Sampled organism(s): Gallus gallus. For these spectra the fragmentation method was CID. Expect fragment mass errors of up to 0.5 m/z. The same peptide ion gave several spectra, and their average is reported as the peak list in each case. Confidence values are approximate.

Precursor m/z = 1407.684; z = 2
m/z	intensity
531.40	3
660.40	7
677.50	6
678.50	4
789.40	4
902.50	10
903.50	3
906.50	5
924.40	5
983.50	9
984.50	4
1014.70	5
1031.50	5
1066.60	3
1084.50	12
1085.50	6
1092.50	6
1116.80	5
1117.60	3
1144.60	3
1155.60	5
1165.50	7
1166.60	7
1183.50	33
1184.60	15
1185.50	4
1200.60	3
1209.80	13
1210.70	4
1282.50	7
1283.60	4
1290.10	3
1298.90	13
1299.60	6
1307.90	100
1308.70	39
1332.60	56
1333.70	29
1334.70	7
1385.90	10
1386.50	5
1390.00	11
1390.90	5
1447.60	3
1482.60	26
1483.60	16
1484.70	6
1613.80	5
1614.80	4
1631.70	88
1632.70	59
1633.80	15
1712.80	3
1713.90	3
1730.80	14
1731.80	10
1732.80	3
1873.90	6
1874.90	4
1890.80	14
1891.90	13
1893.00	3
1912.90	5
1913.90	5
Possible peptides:
  TVPVSVGFHC(+57.02)VPSDSTLELEEEQVR, 0.99
Molecular formula: C121H192N32O43S | Calculated mass: 2813.3542 Da | Share of listed intensity explained: 74%
Peaks accounted for: 660.40 is y5 | 789.40 is y6 | 902.50 is y7 | 903.50 is y7 isotope | 906.50 is b9-H2O | 924.40 is b9 | 1031.50 is y8 | 1066.60 is b10-H2O | 1084.50 is b10 | 1085.50 is b10 isotope | 1144.60 is y9 | 1155.60 is a11 | 1165.50 is b11-H2O | 1183.50 is b11 | 1184.60 is b11 isotope | 1209.80 is y21 2+ | 1307.90 is y23 2+ | 1332.60 is y11 | 1333.70 is y11 isotope | 1447.60 is y12 | 1482.60 is b14 | 1483.60 is b14 isotope | 1613.80 is y14-H2O | 1614.80 is y14-H2O isotope | 1631.70 is y14 | 1632.70 is y14 isotope | 1712.80 is y15-H2O | 1713.90 is y15-H2O isotope | 1730.80 is y15 | 1731.80 is y15 isotope | 1890.80 is y16 | 1891.90 is y16 isotope | 1912.90 is b18 | 1913.90 is b18 isotope